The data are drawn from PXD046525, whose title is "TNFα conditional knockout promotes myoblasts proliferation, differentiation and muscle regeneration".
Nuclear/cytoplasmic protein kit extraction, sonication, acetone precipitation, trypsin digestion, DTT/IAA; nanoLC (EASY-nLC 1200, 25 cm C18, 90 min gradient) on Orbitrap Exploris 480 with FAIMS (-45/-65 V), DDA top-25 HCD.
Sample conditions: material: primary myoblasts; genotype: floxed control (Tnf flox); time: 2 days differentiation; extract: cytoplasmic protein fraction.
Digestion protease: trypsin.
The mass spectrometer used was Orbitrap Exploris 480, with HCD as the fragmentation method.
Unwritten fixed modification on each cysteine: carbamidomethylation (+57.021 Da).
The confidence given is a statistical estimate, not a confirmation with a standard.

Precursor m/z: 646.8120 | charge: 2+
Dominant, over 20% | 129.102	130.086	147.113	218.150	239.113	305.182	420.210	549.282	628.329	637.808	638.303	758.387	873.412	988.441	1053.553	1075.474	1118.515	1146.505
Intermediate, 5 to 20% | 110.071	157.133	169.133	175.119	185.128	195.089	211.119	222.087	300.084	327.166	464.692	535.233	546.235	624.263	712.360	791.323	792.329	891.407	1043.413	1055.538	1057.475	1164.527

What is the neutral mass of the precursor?
M = (m/z − 1.00728) × 2 = 1291.609 Da.

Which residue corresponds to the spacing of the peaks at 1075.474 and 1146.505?
Peak-to-peak difference 71.031; matches alanine (A), residue mass 71.037.

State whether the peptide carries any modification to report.
No.

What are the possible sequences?
REEMVLDDSAK
Estimated probability: 0.99

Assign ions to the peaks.
147.113 (y1), 218.150 (y2), 305.182 (y3), 420.210 (y4), 535.233 (y5), 546.235 (b4), 758.387 (b6), 873.412 (b7), 988.441 (b8), 1075.474 (b9), 1146.505 (b10), 129.102 (y1-H2O), 130.086 (y1-NH3), 1118.515 (a10), 637.808 (parent-H2O++), 638.303 (parent-NH3++)

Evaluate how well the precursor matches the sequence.
+1.3 ppm, based on a calculated m/z of 646.8112.